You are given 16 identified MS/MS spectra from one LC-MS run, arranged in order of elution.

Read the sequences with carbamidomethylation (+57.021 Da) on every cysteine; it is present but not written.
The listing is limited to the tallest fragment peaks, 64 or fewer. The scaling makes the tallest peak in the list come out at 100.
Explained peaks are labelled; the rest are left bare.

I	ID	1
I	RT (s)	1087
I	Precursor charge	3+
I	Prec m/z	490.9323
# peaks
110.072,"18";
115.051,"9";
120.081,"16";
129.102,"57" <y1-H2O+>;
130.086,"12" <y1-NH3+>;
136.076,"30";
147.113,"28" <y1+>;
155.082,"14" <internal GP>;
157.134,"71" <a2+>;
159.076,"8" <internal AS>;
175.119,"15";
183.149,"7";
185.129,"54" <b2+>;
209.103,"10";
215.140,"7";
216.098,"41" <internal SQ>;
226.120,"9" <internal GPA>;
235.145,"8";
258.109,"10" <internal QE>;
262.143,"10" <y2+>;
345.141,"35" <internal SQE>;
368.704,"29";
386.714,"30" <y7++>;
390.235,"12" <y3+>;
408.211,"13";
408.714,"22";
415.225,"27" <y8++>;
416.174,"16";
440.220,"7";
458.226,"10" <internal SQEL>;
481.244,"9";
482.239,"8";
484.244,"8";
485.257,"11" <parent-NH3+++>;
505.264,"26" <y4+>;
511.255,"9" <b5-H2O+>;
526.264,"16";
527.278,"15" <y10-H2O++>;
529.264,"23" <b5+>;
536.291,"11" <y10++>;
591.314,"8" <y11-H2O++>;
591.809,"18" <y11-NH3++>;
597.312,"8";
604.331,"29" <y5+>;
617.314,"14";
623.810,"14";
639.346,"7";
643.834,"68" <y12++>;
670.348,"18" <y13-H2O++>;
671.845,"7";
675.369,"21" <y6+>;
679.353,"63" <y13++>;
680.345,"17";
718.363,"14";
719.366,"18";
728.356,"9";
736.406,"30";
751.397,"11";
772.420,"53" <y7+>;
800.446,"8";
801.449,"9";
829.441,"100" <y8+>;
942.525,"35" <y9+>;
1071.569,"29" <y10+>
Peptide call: IASQELGPAVDKDK
Probability correct: 99%
Next best: none found

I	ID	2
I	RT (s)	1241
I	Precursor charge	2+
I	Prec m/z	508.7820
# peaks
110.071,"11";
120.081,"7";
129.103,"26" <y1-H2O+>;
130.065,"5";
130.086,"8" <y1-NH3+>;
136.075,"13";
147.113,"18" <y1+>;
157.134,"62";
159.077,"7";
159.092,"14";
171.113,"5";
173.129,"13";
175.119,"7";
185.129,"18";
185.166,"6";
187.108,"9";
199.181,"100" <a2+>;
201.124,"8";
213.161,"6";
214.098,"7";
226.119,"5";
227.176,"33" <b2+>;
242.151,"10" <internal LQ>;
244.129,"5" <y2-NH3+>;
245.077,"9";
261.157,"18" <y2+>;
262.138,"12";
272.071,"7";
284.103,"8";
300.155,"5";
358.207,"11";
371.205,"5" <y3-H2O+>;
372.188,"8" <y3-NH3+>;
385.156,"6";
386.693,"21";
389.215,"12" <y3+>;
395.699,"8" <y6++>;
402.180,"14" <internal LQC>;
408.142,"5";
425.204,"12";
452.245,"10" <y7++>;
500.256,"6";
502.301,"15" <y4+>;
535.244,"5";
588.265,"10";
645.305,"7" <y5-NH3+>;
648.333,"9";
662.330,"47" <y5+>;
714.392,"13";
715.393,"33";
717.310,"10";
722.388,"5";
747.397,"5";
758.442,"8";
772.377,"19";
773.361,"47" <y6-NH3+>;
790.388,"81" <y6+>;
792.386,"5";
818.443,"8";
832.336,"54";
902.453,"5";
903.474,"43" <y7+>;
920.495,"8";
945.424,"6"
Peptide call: ILQCLQNK
Probability correct: 99%
Next best: none found
Probably co-isolated: ALDEYYDK (2+), giving b2+ 185.13, y2+ 262.14, b3+ 300.16, y3+ 425.20, y4+ 588.27, y5+ 717.31, y6+ 832.34, y7+ 945.42

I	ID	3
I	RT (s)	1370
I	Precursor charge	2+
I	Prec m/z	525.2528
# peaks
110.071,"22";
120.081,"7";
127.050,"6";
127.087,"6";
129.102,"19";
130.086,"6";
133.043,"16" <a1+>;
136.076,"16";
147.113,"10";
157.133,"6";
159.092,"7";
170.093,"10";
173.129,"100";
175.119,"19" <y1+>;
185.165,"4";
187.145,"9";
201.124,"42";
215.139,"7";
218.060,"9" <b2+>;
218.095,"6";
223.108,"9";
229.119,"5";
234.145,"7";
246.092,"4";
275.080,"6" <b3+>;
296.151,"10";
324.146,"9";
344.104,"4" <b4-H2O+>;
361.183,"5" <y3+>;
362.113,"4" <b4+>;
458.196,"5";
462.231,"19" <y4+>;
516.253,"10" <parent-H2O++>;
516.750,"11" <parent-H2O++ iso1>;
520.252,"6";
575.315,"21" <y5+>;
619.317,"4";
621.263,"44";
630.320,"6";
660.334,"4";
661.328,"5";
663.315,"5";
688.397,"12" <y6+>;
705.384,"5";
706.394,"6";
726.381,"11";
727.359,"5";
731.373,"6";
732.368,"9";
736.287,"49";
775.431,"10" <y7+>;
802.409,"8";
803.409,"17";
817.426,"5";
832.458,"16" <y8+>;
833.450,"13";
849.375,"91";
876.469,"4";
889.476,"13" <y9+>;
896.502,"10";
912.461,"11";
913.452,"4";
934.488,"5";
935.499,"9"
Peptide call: CGGSLLTADR
Probability correct: 90%
Next best: none found

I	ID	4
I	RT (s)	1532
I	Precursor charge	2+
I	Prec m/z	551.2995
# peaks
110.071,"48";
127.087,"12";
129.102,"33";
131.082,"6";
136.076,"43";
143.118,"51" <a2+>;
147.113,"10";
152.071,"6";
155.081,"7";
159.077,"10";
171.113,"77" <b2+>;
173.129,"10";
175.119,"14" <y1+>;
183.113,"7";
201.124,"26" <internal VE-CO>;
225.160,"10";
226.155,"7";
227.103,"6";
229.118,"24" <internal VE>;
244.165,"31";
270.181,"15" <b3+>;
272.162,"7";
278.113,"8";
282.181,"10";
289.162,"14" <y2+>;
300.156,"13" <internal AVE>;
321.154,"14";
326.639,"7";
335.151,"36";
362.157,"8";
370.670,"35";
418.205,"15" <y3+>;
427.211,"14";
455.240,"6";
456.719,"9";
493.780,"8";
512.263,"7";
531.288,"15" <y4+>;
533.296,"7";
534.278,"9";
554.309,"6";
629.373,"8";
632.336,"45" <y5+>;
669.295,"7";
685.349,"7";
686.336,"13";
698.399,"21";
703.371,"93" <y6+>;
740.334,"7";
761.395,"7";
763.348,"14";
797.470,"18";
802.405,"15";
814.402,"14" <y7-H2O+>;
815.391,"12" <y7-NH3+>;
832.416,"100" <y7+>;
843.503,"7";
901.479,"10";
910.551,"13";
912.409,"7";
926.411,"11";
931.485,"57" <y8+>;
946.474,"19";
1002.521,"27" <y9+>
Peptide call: VAVEATLENR
Probability correct: 99%
Next best: none found

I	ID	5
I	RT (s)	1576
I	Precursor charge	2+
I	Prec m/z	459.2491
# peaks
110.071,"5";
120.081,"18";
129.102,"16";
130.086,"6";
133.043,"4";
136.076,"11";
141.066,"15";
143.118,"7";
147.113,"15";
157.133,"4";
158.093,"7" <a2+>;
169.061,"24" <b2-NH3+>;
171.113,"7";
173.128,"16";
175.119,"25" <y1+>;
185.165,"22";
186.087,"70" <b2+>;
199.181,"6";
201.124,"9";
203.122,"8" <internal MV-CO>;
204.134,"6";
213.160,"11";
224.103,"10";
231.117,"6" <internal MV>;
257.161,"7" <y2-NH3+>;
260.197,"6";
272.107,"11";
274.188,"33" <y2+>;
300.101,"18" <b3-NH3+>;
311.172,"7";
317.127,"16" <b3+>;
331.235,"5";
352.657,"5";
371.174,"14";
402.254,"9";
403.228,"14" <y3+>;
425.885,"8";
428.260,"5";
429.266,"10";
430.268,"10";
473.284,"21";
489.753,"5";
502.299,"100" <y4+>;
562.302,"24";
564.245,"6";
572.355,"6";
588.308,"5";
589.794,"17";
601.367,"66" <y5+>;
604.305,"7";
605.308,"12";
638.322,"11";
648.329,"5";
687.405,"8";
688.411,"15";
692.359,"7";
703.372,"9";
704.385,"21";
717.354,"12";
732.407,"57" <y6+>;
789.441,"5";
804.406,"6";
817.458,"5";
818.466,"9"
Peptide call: ANMVVEVR
Probability correct: 99%
Next best: none found

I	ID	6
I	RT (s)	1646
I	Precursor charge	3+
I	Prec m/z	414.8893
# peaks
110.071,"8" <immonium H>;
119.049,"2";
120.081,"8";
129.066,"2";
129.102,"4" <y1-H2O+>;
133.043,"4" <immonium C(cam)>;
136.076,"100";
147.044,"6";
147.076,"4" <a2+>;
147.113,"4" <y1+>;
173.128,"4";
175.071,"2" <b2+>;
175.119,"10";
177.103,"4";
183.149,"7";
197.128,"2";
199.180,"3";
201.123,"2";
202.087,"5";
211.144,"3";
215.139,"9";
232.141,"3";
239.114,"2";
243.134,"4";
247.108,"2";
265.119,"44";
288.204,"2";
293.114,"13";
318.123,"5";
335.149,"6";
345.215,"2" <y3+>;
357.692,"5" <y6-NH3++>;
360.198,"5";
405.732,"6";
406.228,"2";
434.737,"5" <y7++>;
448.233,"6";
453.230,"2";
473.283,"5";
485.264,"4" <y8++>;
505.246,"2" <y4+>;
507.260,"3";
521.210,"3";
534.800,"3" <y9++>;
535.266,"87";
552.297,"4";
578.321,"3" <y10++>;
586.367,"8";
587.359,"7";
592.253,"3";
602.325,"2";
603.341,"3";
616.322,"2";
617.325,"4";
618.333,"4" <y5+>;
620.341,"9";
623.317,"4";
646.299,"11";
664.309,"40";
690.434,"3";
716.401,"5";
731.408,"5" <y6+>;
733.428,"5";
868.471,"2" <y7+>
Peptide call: SSVTHLLCPTK
Probability correct: 90%
Next best: none found

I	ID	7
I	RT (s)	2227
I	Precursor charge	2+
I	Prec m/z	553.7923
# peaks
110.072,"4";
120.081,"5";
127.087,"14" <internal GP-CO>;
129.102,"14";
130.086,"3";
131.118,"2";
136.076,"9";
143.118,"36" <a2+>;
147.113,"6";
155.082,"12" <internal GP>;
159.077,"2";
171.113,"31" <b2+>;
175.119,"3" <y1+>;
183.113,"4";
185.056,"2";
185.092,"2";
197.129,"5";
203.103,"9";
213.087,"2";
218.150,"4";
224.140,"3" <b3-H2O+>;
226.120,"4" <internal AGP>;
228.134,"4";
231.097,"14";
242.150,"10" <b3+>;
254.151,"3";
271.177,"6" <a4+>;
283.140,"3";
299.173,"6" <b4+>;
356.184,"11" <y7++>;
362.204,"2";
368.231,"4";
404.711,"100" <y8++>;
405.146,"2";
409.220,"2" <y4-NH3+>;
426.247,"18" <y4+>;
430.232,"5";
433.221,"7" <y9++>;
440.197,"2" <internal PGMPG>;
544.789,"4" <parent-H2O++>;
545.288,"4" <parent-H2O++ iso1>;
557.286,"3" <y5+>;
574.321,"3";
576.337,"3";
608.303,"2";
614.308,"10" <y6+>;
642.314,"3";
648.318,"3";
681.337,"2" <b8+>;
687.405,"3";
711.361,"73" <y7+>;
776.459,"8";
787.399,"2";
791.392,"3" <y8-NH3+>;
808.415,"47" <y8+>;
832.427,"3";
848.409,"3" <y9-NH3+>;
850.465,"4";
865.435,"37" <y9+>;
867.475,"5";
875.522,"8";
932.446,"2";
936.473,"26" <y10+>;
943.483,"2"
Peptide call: GLAGPPGMPGPR
Probability correct: 99%
Next best: none found

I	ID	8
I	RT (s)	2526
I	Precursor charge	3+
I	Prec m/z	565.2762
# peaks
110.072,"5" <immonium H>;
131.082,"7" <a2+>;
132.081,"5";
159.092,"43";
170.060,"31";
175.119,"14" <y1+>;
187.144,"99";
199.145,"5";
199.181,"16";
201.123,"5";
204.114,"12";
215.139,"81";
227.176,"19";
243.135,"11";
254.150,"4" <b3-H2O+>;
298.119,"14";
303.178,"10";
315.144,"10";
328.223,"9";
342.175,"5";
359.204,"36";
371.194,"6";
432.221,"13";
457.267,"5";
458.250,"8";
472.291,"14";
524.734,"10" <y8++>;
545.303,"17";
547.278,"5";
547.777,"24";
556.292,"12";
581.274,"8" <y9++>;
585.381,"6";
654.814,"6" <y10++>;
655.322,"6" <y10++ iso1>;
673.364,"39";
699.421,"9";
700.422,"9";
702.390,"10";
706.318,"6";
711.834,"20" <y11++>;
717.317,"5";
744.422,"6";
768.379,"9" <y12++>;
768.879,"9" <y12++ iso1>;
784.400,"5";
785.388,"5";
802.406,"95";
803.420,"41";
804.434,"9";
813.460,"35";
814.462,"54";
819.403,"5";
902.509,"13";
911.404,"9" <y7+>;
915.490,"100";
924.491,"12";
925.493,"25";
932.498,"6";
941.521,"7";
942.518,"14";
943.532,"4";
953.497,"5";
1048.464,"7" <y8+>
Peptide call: GTINFLHADCDKFR
Probability correct: 90%
Next best: none found
Probably co-isolated: TLIEQIEQR (2+), giving b2+ 215.14, y2+ 303.18, b3+ 328.22, y3+ 432.22, b4+ 457.27, y4+ 545.30, y5+ 673.36, y6+ 802.41, y7+ 915.49

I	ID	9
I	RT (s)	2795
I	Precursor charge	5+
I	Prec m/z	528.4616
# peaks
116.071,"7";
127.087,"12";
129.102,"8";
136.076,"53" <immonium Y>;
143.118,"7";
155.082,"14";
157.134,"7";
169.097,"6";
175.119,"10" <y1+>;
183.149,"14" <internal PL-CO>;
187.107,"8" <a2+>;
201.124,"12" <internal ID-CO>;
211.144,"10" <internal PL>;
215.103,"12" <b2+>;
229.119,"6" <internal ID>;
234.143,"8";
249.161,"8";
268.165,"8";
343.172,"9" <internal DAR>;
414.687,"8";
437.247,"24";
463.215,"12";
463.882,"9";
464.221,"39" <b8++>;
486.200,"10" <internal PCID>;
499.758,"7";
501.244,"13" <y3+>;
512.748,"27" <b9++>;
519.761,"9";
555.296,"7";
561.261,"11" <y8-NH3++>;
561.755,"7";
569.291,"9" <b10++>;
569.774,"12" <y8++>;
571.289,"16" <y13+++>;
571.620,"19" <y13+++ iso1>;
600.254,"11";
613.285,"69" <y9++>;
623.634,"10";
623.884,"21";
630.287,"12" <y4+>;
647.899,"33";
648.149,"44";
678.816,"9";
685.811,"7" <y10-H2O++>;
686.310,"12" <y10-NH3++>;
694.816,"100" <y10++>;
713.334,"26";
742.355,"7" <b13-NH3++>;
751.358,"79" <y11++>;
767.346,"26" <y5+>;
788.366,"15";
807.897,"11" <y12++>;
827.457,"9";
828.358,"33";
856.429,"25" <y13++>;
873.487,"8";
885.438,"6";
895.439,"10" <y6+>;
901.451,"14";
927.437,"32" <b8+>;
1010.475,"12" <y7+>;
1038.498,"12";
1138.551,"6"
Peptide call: VDARPCIDPLLYSQDKHEYYR
Probability correct: 99%
Next best: none found

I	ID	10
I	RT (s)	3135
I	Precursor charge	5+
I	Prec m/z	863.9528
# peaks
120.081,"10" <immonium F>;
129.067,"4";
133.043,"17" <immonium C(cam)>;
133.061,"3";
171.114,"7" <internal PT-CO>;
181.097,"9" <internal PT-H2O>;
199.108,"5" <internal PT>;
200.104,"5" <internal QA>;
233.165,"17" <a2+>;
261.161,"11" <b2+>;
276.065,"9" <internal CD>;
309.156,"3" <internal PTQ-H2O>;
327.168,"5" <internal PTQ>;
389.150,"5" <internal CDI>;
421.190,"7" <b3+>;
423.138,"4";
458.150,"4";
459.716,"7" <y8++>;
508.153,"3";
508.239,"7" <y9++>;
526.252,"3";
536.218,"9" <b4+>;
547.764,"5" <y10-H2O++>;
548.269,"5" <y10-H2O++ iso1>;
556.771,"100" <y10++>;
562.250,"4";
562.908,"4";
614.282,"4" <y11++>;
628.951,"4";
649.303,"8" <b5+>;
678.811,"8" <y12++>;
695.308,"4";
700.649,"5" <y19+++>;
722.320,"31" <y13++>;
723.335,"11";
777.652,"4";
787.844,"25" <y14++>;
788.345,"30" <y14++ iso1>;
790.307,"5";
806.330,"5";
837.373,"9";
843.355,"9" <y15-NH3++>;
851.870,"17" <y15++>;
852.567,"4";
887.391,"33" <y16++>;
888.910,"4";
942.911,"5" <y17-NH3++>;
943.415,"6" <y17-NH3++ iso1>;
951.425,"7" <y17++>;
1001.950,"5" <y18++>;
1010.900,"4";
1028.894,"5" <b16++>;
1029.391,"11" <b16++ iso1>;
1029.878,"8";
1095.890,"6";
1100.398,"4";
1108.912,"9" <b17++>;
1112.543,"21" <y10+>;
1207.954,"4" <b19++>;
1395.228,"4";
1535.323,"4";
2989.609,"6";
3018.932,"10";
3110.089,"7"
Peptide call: LFCDICDCFDLHDTEDCPTQAQMSEDPPHSTHHGSR
Probability correct: 90%
Next best: none found

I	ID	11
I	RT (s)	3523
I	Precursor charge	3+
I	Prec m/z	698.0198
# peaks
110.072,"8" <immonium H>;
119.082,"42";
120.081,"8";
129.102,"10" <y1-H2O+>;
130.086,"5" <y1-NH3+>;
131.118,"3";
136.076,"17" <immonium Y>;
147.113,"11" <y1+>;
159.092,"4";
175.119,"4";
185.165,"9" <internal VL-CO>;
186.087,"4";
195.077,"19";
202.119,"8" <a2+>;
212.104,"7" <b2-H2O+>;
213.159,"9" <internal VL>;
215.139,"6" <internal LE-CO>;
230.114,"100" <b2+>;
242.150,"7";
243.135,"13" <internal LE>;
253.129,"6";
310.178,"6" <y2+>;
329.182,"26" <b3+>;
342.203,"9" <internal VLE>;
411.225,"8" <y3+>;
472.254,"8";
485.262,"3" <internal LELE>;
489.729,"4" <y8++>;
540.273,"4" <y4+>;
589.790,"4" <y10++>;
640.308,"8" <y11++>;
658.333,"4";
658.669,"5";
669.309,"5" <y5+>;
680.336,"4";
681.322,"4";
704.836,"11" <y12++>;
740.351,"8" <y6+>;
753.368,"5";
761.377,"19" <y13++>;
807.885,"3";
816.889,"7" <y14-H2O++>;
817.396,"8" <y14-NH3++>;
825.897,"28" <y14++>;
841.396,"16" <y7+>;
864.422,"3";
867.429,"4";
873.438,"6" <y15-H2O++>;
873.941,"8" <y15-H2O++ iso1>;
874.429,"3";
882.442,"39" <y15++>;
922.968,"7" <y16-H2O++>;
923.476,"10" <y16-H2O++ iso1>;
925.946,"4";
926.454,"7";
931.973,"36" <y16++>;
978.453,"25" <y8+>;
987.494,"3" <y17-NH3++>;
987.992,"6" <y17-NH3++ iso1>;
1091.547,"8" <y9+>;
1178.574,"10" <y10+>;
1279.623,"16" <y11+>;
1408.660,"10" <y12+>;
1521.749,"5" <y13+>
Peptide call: TQVLELETSLHTAEETYK
Probability correct: 99%
Next best: none found

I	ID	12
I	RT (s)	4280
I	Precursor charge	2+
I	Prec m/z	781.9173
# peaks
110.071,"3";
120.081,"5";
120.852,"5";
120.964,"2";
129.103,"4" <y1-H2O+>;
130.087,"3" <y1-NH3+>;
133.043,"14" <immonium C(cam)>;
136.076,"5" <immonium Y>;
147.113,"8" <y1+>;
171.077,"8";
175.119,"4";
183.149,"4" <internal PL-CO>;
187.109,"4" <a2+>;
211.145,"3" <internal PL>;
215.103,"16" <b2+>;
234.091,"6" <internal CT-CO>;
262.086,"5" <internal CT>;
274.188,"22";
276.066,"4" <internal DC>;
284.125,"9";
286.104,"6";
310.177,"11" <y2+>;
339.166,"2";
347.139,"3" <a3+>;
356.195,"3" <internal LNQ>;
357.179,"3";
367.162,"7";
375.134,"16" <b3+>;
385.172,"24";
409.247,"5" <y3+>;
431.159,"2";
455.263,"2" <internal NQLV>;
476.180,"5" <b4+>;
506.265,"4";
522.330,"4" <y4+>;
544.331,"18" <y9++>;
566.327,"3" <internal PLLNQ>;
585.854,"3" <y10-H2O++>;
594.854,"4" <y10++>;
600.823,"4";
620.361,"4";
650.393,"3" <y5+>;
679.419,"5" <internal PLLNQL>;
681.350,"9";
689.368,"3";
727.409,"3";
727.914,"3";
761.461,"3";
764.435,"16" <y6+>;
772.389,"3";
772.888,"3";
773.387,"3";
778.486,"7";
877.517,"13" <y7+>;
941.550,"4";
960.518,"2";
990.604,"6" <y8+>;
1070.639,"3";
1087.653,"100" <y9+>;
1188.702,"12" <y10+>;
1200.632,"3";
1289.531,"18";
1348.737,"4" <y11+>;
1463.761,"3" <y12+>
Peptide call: VDCTPLLNQLVYK
Probability correct: 99%
Next best: none found

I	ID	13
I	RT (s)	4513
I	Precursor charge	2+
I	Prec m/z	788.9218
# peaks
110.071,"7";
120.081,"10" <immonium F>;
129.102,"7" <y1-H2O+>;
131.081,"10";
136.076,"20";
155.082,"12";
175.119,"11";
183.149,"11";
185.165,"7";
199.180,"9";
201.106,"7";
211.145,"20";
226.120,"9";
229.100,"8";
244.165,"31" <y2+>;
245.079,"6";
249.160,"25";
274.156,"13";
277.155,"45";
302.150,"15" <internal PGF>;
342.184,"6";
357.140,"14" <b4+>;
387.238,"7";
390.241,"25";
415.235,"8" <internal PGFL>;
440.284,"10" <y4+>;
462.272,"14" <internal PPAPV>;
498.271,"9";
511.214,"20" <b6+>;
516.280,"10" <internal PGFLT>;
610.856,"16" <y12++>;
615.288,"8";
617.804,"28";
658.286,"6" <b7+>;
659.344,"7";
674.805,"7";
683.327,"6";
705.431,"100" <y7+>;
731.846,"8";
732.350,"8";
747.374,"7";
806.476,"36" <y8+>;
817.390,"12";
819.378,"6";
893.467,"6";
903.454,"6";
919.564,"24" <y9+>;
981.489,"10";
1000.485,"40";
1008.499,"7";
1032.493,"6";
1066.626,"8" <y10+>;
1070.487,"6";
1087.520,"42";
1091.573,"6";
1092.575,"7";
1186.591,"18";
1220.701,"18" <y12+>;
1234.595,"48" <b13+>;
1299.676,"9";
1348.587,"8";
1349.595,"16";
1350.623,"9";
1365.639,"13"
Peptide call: [-17.0265]-QSGTPGFLTPPAPVPK
Probability correct: 99%
Next best: none found

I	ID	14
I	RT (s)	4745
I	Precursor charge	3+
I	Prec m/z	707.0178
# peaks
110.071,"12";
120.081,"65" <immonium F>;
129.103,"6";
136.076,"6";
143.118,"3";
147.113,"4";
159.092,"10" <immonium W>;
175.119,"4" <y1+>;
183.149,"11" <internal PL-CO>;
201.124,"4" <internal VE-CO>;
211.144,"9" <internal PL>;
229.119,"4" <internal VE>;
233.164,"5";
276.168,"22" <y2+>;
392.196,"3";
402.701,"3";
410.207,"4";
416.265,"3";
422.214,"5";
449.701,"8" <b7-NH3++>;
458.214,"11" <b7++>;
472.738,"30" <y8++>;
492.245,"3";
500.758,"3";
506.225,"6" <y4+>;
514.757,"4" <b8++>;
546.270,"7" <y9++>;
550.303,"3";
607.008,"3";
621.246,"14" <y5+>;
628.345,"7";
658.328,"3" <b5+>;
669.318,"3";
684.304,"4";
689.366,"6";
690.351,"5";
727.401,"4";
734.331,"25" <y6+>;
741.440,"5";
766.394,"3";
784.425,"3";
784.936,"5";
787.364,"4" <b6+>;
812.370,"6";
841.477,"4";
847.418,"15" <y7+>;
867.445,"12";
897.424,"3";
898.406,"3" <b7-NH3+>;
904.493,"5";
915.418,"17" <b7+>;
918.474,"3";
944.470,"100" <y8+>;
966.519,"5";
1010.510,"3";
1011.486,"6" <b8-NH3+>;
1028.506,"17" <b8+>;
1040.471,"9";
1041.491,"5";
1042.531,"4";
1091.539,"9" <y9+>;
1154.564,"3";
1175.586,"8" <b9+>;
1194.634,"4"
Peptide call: WDKVEEQLFPLIDDDTR
Probability correct: 99%
Next best: none found
Probably co-isolated: AVEHLVGGLLSHYLPDLQR (3+), giving y3+ 416.27, b5+ 550.30, y5+ 628.35, y7+ 904.49

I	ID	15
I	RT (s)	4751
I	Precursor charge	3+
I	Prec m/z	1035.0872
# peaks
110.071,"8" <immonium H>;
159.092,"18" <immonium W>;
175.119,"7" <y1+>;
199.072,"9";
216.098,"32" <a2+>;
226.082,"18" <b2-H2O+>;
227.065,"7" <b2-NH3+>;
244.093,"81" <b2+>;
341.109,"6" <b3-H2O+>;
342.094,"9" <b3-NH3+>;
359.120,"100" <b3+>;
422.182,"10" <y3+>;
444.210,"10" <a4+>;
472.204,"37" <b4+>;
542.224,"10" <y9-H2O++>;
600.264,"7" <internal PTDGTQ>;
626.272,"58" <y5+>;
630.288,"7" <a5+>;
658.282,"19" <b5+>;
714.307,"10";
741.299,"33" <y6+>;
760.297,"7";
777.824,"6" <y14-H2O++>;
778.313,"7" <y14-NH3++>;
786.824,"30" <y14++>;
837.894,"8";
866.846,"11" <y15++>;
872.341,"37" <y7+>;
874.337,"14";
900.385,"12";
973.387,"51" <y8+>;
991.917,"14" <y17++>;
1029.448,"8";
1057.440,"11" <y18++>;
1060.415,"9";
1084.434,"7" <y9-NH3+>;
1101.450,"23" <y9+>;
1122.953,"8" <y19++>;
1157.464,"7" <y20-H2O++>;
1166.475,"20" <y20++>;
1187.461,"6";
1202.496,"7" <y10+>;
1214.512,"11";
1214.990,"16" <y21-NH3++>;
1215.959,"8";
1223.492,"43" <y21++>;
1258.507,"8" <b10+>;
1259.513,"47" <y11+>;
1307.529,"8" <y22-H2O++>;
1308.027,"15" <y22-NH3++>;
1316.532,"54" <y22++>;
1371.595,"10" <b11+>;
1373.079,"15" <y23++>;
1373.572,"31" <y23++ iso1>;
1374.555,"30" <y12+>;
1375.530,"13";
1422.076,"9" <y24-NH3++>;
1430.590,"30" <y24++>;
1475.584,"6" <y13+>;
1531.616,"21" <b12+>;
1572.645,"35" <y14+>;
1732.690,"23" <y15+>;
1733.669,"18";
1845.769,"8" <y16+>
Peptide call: NEDLWNSMMHICPTDGTQTMDGFCSR
Probability correct: 99%
Next best: none found

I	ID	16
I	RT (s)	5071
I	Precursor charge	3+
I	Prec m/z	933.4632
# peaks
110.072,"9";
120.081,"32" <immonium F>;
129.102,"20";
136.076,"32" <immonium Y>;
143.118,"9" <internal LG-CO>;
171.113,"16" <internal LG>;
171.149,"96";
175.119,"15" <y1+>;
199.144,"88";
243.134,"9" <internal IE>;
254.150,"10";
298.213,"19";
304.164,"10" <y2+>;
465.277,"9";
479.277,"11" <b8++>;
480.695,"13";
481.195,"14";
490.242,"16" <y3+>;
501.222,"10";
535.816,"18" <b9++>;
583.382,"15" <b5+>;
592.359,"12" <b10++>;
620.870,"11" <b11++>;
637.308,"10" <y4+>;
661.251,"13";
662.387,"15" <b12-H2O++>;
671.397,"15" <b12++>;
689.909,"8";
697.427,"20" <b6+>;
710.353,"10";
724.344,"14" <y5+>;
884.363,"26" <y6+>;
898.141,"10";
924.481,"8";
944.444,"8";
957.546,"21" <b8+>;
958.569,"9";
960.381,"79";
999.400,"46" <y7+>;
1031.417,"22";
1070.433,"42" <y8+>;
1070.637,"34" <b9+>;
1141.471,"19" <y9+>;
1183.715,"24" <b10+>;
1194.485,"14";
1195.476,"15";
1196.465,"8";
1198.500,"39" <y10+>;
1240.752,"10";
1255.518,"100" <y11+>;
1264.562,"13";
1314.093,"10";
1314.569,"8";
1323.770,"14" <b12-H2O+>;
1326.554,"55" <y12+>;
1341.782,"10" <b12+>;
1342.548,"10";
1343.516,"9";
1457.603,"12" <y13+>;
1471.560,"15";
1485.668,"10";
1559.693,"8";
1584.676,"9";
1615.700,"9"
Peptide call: KVIEINPYLLGTMAGGAADCSFWER
Probability correct: 99%
Next best: none found

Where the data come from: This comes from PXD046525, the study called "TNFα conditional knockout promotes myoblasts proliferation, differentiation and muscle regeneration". The sample was prepared from Mus musculus. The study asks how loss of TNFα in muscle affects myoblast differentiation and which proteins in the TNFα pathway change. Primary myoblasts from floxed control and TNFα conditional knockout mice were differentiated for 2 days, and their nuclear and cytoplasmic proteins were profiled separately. Experimental condition: material: primary myoblasts; genotype: floxed control (Tnf flox); time: 2 days differentiation; extract: cytoplasmic protein fraction. The digestion used trypsin. Setup: Orbitrap Exploris 480, HCD.